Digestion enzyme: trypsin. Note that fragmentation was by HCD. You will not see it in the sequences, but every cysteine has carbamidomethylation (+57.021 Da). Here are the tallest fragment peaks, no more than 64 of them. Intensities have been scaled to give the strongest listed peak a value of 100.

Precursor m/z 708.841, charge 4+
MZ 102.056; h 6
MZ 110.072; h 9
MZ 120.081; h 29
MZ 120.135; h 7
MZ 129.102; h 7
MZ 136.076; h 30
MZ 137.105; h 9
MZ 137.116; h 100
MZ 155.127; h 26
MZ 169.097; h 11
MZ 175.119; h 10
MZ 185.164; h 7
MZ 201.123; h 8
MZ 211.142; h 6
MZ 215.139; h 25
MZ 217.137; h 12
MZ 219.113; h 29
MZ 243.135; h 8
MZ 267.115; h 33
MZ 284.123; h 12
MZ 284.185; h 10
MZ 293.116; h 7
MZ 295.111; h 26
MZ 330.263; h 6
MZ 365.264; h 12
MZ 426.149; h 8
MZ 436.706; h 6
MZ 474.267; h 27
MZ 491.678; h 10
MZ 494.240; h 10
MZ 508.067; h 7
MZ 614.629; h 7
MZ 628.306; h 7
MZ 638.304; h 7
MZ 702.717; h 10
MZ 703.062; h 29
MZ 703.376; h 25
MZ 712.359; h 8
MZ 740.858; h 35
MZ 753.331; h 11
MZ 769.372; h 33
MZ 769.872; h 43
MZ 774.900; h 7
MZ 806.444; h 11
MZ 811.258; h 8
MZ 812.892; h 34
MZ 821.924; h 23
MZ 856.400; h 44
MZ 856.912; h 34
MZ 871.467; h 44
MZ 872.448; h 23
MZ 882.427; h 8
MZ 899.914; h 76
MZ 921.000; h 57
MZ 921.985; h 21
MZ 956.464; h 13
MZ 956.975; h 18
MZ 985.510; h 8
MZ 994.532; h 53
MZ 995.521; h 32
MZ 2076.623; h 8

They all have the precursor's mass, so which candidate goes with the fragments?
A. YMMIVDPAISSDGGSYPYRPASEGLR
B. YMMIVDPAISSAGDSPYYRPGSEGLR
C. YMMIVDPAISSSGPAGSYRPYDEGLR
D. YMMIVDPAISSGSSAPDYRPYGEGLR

YMMIVDPAISSSGPAGSYRPYDEGLR, labeled C.

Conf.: secure, 99%
Identified fragments: y17(2+) = 899.91; y16(2+) = 856.40; y14(2+)+i = 769.87; y13(2+) = 740.86; y15(2+) = 812.89; a2 = 267.12; y14(2+) = 769.37; imm. Y = 136.08; y4 = 474.27; b2 = 295.11; y18(2+) = 956.46; int. DPA = 284.12; b6 = 753.33; y1 = 175.12; y13(3+) = 494.24; b3 = 426.15; y10(2+) = 628.31; b5 = 638.30; imm. E = 102.06